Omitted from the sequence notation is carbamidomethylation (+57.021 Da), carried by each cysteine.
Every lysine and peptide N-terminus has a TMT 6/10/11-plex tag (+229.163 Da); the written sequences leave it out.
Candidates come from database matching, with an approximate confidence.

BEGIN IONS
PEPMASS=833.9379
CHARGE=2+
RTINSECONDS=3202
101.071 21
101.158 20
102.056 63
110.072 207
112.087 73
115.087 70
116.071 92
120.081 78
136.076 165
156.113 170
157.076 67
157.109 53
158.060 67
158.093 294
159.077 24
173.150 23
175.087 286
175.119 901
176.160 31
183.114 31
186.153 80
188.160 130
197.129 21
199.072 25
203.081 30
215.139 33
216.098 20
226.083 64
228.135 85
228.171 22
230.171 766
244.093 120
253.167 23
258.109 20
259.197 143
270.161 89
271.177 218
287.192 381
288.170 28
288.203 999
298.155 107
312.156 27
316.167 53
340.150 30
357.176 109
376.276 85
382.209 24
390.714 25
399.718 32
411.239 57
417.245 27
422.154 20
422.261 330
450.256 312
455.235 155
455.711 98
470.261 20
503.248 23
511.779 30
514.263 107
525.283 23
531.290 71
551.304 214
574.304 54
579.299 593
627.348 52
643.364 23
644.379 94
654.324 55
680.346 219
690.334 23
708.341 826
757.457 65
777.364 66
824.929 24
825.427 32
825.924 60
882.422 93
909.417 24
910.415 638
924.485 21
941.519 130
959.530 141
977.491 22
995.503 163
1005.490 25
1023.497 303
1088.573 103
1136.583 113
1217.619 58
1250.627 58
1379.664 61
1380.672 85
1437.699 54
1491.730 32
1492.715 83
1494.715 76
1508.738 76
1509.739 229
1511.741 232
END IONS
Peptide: GYEEW(+15.99)LLNEIR (very likely)
Mods: oxidation on W5
Monoisotopic mass: 1665.8565 Da
Precursor error: +2.8 ppm
Explained intensity: 74%
Bond coverage: 10 of 10
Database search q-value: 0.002
Fragment assignments: 288.203 is y2 | 175.119 is y1 | 708.341 is b4 | 230.171 is tag ion | 910.415 is b5 | 579.299 is b3 | 287.192 is b1 | 422.261 is a2 | 450.256 is b2 | 1023.497 is b6 | 158.093 is y1-NH3 | 680.346 is a4 | 271.177 is y2-NH3 | 551.304 is a3 | 136.076 is imm Y | 995.503 is a6 | 259.197 is a1 | 959.530 is y7 | 941.519 is y7-H2O | 244.093 is NE internal | 1136.583 is b7 | 357.176 is LNE internal | 514.263 is y4-NH3 | 1088.573 is y8 | 644.379 is y5 | 882.422 is a5 | 228.135 is LN internal | 1380.672 is y10 | 112.087 is imm R-NH3 | 531.290 is y4 | 757.457 is y6 | 226.083 is NE-H2O internal | 102.056 is imm E | 1379.664 is b9 | 825.924 is precursor-NH3++ isotope | 1250.627 is b8 | 1217.619 is y9 | 316.167 is W(+15.99)L internal | 157.109 is y1-H2O | 627.348 is y5-NH3 | 825.427 is precursor-NH3++ | 288.170 is W(+15.99)L-CO internal | 417.245 is y3 | 1005.490 is b6-H2O | 824.929 is precursor-H2O++ | 690.334 is b4-H2O | 470.261 is LLNE internal | 422.154 is YEE internal | 216.098 is NE-CO internal

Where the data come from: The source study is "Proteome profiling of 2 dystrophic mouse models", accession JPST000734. Sample origin: Mus musculus. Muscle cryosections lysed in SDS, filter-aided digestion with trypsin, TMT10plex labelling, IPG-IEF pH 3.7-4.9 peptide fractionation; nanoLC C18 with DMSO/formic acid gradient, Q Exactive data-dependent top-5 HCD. The proteins had been digested by trypsin. Data were collected with HCD fragmentation on Q Exactive.